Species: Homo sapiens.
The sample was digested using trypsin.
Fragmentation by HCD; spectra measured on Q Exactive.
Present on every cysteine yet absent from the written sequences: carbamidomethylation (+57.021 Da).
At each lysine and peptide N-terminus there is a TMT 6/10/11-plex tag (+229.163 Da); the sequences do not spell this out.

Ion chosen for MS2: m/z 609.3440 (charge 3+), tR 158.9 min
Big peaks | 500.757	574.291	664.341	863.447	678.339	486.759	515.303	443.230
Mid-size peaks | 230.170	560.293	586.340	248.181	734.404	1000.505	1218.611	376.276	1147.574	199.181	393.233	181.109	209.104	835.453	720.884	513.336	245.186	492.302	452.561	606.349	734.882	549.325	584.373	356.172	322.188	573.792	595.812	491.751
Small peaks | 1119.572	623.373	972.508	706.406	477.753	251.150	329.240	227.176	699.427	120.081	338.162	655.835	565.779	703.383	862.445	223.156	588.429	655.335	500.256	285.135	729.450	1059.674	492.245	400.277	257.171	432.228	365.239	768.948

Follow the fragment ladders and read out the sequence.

Precursor neutral mass is 1825.010 Da (m/z 609.3440, charge state 3+).

b fragments, read from the N-terminus, starting with one proton (1.007):
b1 393.233: +392.226 = Y with the terminal +229.16
b2 492.302: +99.069 = V
b3 549.325: +57.023 = G
b4 606.349: +57.024 = G
b5 734.404: +128.055 = Q
b6 863.447: +129.043 = E
b7 1000.505: +137.058 = H
b8 1147.574: +147.069 = F
b9 1218.611: +71.037 = A
Step from the final b ion to the whole peptide (MH+ - H2O): 589.40 = a gap of unknown composition

From these steps alone: YVGGQEHFA[589.40 Da].

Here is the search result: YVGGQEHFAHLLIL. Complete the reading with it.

- HLLIL: calculated 589.395, observed 589.40
Total: 1825.009 Da calculated, 1825.010 Da from the precursor.

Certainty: 0.99
Fragment annotation:
immonium F	120.081
internal-AH-CO	181.109
internal-AH	209.104
internal-HL-CO	223.156
y2-H2O	227.176
whole tag	230.170
y2	245.186
internal-HL	251.150
internal-HF	285.135
internal-AHL	322.188
internal-HFA	356.172
a1	365.239
b1	393.233
b7-H2O++	491.751
b7-NH3++	492.245
b2	492.302
b7++	500.757
b3	549.325
b8-NH3++	565.779
b8++	574.291
b4	606.349
b10++	678.339
a5	706.406
b5	734.404
b11++	734.882
a6	835.453
b6	863.447
a7	972.508
b7	1000.505
a8	1119.572
b8	1147.574
b9	1218.611